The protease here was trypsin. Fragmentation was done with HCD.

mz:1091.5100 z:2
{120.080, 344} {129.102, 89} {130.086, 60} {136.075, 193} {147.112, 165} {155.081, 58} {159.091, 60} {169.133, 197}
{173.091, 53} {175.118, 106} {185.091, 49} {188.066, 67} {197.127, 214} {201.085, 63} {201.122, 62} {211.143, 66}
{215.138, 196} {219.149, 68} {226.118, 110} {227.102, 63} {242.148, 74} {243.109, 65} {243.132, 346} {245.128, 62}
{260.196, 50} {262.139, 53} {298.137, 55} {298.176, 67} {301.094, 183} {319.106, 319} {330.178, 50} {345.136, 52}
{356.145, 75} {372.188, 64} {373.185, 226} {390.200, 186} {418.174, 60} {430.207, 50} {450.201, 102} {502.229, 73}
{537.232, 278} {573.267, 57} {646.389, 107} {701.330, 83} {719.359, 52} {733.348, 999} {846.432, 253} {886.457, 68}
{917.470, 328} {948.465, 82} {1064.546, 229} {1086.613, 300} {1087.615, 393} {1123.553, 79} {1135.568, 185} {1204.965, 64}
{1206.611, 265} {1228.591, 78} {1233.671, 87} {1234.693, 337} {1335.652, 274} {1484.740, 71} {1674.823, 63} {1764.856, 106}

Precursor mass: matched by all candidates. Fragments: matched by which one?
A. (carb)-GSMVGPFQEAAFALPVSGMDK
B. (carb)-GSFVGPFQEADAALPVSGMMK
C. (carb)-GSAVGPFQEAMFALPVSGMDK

It's A: (carb)-GSMVGPFQEAAFALPVSGMDK. Matching the b and y ions to the spectrum gives 15 for A, 2 for B and 9 for C.

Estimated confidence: near certain
Ions assigned: immonium F = 120.08; y1-H2O = 129.10; y1-NH3 = 130.09; y1 = 147.11; GP internal = 155.08; PV-CO internal = 169.13; EA-CO internal = 173.09; b2 = 188.07; PV internal = 197.13; EA internal = 201.09; LP internal = 211.14; PF internal = 245.13; y2 = 262.14; b3-H2O = 301.09; b3 = 319.11; PFQ internal = 373.19; b4 = 418.17; GPFQ internal = 430.21; y4 = 450.20; PFQE internal = 502.23; y5 = 537.23; PFQEA internal = 573.27; y7 = 733.35; y8 = 846.43; y9 = 917.47; y10 = 1064.55; y11 = 1135.57; y12 = 1206.61; y13 = 1335.65; y17 = 1764.86